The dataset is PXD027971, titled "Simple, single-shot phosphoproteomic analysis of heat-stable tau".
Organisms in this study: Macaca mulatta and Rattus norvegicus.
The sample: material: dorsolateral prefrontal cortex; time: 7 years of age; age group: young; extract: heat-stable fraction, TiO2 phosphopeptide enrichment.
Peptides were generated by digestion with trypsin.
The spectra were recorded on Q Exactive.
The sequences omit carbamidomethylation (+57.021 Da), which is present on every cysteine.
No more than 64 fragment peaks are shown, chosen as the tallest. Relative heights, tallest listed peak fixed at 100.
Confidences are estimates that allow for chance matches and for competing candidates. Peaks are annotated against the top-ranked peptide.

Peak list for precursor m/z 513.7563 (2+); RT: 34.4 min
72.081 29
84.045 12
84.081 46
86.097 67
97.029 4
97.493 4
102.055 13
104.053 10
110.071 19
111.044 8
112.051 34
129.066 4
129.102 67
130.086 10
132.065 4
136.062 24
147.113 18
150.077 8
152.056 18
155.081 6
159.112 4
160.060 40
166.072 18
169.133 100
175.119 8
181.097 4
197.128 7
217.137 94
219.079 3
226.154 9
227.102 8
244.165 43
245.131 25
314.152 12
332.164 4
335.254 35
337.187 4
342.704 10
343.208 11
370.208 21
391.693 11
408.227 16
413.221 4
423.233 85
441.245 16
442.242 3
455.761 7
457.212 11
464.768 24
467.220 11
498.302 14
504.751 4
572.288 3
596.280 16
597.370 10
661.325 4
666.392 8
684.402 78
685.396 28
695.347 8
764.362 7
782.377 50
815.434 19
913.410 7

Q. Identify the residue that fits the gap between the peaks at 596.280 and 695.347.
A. The gap amounts to 99.067; the matching residue is valine (V) at residue mass 99.068.

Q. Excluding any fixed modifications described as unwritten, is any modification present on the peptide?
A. Yes (phosphorylation on S7).

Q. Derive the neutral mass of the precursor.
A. The expression (m/z − 1.00728) × 2 evaluates to 1025.498 Da.

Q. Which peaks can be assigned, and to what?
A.
72.08	immonium V
84.08	immonium K-NH3
86.10	immonium L/I
104.05	immonium M
129.10	y1-H2O
130.09	y1-NH3
147.11	y1
217.14	a2
219.08	internal MS
226.15	y2-H2O
244.17	y2
245.13	b2
314.15	b3-H2O
332.16	b3
342.70	y7-H3PO4^2
370.21	y4-H3PO4
391.69	y7^2
408.23	y8-H3PO4^2
413.22	b4-H2O
457.21	y8^2
464.77	precursor-H3PO4^2
498.30	y5-H3PO4
504.75	precursor-H2O^2
596.28	y5
597.37	y6-H3PO4
684.40	y7-H3PO4
695.35	y6
764.36	y7-H2O
782.38	y7
815.43	y8-H3PO4
913.41	y8

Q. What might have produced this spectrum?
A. LMSVKGS[Phospho]PK (0.99)

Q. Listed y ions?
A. y1, y2, y5, y6, y7 and y8.

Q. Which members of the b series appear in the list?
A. b2 and b3.

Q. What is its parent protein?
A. Msx2-interacting protein (SPEN, F7H5D3, Macaca mulatta), residues 1281 to 1289; number of other genes with the same peptide: 1.